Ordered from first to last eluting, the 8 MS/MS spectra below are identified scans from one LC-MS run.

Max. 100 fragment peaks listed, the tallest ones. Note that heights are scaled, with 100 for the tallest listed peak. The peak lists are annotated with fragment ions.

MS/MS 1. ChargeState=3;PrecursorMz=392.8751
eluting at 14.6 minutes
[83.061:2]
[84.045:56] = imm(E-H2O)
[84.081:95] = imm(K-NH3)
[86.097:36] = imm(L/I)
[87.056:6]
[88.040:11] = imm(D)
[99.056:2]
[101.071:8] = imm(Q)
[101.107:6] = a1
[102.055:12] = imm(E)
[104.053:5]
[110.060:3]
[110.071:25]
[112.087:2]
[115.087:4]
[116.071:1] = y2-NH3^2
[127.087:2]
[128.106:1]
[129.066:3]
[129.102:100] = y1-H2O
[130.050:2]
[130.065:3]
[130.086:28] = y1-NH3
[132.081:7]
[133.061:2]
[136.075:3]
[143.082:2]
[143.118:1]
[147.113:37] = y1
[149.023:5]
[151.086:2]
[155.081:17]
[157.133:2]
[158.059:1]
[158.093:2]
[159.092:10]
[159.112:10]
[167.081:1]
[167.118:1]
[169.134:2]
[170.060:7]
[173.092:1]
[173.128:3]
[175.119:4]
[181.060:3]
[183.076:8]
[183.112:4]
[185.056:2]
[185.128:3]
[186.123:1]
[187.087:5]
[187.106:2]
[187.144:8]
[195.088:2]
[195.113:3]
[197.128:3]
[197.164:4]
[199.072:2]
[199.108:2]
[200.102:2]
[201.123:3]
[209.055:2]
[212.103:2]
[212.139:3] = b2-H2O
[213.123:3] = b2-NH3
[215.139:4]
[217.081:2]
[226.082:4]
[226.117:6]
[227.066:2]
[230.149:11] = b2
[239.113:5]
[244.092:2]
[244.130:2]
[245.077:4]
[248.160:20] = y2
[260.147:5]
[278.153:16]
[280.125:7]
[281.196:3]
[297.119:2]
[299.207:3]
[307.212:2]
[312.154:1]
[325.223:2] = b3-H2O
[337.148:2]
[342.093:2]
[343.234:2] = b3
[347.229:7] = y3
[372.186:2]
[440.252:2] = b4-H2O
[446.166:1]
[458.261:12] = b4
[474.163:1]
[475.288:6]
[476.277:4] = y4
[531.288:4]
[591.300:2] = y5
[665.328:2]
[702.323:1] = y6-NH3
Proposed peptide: KTLDQDEVTK
P(correct): 0.99
Elemental formula: C49H85N13O20
Error: +0.1 ppm
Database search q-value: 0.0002
Residues whose order the peaks leave open: K1-T2

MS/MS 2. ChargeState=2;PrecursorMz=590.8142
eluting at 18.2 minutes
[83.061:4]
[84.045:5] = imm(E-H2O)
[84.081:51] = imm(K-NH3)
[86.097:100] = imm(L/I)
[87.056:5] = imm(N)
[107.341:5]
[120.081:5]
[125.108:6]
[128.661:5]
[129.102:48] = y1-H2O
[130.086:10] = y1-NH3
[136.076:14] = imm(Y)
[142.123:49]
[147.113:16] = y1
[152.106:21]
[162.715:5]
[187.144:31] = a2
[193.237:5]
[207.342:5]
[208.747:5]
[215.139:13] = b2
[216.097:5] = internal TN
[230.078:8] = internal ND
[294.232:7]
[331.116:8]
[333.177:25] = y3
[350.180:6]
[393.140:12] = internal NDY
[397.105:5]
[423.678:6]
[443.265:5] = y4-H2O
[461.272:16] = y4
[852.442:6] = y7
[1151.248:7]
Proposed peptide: LTNDYIKGEK
P(correct): 0.99
Elemental formula: C52H85N13O18
Error: +0.2 ppm
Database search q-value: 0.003
Residues whose order the peaks leave open: L1-T2, D4-I6, G8-E9

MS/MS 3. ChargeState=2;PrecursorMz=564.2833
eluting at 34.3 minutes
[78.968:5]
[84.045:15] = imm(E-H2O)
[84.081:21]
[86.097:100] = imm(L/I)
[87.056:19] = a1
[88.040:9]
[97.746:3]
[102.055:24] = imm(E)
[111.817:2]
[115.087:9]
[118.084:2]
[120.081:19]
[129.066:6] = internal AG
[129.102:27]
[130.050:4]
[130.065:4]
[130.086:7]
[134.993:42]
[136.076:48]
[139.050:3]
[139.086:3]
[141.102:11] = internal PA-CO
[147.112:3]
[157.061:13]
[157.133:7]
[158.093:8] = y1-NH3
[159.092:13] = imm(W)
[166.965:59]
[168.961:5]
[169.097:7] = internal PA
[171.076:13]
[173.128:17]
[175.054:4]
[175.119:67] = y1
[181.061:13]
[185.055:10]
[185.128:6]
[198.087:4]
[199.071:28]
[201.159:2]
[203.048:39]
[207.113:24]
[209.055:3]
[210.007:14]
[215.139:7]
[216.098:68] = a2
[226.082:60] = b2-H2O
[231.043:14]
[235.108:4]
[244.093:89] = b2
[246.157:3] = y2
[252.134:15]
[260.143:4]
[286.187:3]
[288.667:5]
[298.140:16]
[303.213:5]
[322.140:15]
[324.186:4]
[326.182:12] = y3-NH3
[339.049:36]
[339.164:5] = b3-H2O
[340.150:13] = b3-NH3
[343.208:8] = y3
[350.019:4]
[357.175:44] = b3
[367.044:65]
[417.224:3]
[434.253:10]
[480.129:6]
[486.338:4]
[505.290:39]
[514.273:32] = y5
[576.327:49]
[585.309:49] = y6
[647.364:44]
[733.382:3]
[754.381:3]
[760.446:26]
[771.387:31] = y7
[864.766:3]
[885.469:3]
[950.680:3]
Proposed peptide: NEIWAGNPAR
P(correct): 0.99
Elemental formula: C49H74N16O15
Error: +0.1 ppm
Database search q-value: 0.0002
Residues whose order the peaks leave open: N1-E2, G6-N7

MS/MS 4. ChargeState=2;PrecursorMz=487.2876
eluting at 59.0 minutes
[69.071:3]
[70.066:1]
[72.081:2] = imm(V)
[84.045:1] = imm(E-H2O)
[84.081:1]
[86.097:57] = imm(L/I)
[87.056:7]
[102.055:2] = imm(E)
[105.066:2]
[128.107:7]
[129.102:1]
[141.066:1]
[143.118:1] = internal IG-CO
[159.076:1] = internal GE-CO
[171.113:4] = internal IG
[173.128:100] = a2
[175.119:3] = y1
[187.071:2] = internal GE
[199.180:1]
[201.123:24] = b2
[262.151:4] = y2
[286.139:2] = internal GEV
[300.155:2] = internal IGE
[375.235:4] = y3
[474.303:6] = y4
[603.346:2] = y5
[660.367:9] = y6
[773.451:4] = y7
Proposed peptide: SIIGEVISR
P(correct): 0.99
Elemental formula: C42H76N12O14
Error: +0.3 ppm
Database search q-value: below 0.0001
Residues whose order the peaks leave open: S1-I2

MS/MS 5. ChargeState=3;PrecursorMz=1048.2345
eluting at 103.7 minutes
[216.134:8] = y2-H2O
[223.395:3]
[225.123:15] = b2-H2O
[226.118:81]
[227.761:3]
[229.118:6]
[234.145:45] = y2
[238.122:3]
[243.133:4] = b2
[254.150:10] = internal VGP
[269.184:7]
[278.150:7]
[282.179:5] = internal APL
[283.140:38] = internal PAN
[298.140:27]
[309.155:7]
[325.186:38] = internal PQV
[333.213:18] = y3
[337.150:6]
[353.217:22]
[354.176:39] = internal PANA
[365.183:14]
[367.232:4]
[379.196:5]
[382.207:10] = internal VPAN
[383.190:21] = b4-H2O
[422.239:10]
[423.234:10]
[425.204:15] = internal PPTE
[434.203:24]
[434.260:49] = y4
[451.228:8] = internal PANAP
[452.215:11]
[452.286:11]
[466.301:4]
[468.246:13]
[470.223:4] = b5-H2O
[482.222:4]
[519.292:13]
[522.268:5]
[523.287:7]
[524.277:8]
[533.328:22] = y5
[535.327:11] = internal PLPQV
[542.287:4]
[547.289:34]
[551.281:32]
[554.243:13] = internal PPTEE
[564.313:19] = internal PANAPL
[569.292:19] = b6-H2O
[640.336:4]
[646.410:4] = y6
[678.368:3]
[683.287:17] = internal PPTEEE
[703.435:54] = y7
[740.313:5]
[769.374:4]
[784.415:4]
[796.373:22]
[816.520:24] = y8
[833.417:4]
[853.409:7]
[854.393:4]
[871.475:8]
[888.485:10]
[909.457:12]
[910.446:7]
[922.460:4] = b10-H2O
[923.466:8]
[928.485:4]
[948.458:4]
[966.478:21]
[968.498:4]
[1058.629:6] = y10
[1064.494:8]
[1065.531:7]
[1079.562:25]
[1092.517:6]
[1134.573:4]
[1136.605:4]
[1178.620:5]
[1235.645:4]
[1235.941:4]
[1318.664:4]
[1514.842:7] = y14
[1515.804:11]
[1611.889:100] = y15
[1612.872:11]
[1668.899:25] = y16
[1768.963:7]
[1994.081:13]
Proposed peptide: ELGTSVPANAPLPQVGPPTEEEIIGLVTVSK
P(correct): 0.90
Elemental formula: C140H232N34O47
Error: +0.2 ppm
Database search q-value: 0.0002
Residues whose order the peaks leave open: E1-L2, G3-V15, P18-E21, E22-I23, S30-K31

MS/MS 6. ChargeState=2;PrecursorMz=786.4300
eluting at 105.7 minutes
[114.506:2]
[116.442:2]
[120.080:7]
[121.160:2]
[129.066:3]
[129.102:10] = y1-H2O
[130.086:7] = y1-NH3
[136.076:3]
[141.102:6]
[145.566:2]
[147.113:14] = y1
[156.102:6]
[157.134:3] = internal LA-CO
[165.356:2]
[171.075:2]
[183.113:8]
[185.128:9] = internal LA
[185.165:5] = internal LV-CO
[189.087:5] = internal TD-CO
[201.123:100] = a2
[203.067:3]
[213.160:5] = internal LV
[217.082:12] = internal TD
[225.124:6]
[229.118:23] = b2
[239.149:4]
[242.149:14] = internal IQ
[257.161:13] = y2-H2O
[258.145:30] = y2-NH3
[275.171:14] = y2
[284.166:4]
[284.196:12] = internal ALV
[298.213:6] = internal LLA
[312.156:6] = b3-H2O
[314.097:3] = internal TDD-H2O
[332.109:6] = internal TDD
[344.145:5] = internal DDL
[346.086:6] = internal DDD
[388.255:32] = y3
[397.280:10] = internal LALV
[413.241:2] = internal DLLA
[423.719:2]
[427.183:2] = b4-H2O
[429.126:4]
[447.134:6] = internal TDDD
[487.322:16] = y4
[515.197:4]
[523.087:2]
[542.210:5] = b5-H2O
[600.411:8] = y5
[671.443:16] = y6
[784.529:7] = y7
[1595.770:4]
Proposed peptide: DITDDDLLALVIQK
P(correct): 0.99
Elemental formula: C69H118N16O25
Error: +0.0 ppm
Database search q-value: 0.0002
Residues whose order the peaks leave open: D1-I2, T3-L7

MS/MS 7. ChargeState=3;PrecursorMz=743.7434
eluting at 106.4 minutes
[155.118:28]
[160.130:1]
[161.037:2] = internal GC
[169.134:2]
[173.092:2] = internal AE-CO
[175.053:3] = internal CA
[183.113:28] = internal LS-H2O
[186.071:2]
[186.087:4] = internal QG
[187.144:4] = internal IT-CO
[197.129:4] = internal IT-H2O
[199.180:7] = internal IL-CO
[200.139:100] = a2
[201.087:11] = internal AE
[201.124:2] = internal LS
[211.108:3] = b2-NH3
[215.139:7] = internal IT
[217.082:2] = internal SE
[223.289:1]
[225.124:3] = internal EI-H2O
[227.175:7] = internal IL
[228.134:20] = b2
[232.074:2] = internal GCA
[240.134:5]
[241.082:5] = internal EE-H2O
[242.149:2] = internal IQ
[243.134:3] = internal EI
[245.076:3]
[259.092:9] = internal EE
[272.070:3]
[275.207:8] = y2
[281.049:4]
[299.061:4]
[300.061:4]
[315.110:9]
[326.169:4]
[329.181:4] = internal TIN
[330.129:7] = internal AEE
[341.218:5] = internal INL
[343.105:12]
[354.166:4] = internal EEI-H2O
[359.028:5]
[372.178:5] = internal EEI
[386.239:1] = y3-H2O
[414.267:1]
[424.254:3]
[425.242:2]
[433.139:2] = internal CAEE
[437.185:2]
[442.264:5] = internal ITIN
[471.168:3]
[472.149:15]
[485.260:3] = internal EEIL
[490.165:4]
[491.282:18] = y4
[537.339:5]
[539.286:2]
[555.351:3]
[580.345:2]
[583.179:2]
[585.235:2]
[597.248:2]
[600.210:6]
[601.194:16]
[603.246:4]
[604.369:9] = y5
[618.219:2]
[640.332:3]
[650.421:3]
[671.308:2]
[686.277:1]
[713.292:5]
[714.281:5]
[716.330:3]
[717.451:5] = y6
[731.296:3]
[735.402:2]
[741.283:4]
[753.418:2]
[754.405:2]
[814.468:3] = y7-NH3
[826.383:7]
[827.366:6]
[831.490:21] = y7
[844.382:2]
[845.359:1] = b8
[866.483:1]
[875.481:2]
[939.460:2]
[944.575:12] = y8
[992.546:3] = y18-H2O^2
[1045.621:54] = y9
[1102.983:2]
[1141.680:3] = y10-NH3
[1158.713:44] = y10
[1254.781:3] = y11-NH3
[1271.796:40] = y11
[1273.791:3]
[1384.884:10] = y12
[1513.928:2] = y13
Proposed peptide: NIQGCAEEILITINLLSEKK
P(correct): 0.99
Elemental formula: C97H169N25O32S
Error: -0.1 ppm
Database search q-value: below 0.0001
Residues whose order the peaks leave open: N1-I2, Q3-E7, S17-E18

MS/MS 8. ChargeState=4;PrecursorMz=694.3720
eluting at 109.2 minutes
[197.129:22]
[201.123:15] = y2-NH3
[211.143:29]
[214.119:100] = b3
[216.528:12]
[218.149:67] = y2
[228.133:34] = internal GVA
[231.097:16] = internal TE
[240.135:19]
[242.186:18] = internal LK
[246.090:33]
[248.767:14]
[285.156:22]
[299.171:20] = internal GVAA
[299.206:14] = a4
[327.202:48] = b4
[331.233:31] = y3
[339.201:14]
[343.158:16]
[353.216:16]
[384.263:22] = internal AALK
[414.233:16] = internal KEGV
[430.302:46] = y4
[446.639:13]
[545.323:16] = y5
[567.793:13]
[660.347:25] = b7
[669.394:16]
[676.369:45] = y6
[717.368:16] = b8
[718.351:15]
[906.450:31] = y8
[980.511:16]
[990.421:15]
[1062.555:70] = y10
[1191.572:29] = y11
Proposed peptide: AAALADFGVEVGVAALKEGVTEMDVLAK
P(correct): 0.90
Elemental formula: C123H204N30O40S
Error: +0.6 ppm
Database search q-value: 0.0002
Residues whose order the peaks leave open: A5-F7, V9-K17, G19-V20, T21-E22, A27-K28

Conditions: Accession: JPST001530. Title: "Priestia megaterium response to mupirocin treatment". Sample origin: Priestia megaterium NBRC 15308 = ATCC 14581. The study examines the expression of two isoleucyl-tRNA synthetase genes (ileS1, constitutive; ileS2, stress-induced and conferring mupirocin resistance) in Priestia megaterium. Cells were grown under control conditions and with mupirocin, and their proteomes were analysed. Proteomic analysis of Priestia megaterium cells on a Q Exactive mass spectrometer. Sample conditions: strain: NBRC 15308 (ATCC 14581). Digestion was done with trypsin. Instrument | Q Exactive.